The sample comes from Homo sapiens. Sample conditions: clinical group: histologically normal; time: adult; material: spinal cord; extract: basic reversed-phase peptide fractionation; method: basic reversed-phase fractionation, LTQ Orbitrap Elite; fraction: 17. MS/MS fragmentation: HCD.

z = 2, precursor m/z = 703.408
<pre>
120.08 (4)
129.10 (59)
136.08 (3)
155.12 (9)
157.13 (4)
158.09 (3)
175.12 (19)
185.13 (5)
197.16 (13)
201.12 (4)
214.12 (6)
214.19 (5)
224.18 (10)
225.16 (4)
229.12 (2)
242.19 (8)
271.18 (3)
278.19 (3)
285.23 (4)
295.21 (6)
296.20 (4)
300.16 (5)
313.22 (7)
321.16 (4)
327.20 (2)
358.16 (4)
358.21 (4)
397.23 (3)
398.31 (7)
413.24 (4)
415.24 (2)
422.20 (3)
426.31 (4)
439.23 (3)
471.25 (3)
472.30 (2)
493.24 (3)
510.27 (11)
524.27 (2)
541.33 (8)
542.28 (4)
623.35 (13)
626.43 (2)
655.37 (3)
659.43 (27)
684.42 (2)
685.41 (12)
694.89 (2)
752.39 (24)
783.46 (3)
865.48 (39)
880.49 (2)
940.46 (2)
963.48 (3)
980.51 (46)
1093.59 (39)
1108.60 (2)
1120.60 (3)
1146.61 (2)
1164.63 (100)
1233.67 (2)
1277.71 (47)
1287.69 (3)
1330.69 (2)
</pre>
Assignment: KLALDLEIATYR (weak, 50%); alternatively KLALDIEIATYR (weak, 50%)
Mass alone cannot separate the I and L versions.
Fragment assignments, assuming the first: 175.12: y1; 439.23: y3; 510.27: y4; 623.35: y5; 752.39: y6; 865.48: y7; 980.51: y8; 1093.59: y9; 1164.63: y10; 1277.71: y11; 242.19: b2; 313.22: b3; 426.31: b4; 541.33: b5; 783.46: b7; 158.09: y1-NH3; 321.16: y2-NH3; 422.20: y3-NH3; 493.24: y4-NH3; 963.48: y8-NH3; 1146.61: y10-H2O; 224.18: b2-H2O; 225.16: b2-NH3; 295.21: b3-H2O; 296.20: b3-NH3; 214.19: a2; 285.23: a3; 398.31: a4; 694.89: prec-NH3++; 157.13: internal LA-CO; 185.13: internal LA; 201.12: internal LD-CO; 229.12: internal LD; 300.16: internal ALD; 358.16: internal DLE; 413.24: internal LALD; 471.25: internal LDLE; 136.08: Imm-Y